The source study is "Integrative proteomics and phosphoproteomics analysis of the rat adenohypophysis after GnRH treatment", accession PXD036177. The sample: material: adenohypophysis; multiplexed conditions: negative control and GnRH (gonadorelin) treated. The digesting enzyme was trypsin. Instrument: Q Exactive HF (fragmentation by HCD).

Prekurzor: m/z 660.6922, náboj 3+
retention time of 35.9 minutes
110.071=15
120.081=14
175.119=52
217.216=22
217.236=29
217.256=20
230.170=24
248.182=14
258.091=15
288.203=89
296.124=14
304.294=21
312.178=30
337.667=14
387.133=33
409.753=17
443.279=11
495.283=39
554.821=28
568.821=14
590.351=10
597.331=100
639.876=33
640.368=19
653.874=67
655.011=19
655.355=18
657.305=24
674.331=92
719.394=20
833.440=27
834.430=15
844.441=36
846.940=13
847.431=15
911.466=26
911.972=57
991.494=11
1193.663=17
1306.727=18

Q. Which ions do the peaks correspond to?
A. immonium F = 120.081, y1 = 175.119, cleaved tag = 230.170, internal PC[Carbamidomethyl] = 258.091, y2 = 288.203, y5^2 = 337.667, internal PC[Carbamidomethyl]E = 387.133, b3^2 = 409.753, b5^2 = 495.283, b6^2 = 568.821, b7^2 = 597.331, b8^2 = 653.874, parent-17^3 = 655.011, y5-17 = 657.305, y5 = 674.331, y7 = 844.441, b11^2 = 846.940, y8 = 991.494, b7 = 1193.663, b8 = 1306.727

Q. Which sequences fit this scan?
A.
#1 [TMT6plex]-K[TMT6plex]AC[Carbamidomethyl]GNFGIPC[Carbamidomethyl]ELR - 0.99

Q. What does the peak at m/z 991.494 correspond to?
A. m/z: 991.494 | Ion: y8 | Description: the last 8 residues (FGIPCELR), charge 1+

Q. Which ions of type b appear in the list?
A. b3, b5, b6, b7, b8 and b11.